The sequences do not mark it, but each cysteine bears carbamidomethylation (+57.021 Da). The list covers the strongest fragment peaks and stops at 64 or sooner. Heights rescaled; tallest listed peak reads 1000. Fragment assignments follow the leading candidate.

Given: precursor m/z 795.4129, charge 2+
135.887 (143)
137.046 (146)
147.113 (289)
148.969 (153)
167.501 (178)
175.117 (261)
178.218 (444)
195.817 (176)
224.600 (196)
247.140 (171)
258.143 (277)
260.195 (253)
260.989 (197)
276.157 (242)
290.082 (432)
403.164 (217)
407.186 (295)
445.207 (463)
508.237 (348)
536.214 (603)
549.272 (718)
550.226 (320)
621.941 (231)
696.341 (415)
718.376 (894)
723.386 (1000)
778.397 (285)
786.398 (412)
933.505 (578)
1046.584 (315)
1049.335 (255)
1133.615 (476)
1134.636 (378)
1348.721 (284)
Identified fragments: y1 (147.113); y2-H2O (258.143); y2 (276.157); y4 (508.237); y6 (718.376); y13^2+ (723.386); precursor-H2O^2+ (786.398); y8 (933.505); y9 (1046.584); y10 (1133.615); y12 (1348.721)
Ranking:
#1 GSPSQSLSKPITMEK, almost certain, 99%
PTMs: none | Elemental formula: C67H116N18O24S | Error: -1.1 ppm | Bonds covered: 9 of 14 | Species: Homo sapiens | Observed mass: 1588.811 Da

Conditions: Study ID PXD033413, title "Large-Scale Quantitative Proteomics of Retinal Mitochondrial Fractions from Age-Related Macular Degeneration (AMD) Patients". Species of origin: Homo sapiens. The sample: material: retinal pigment epithelium, organelle-enriched fraction; clinical group: early AMD (Minnesota Grading System stage 2). Digestion was done with trypsin. Tandem mass spectra were obtained on Orbitrap Fusion Lumos.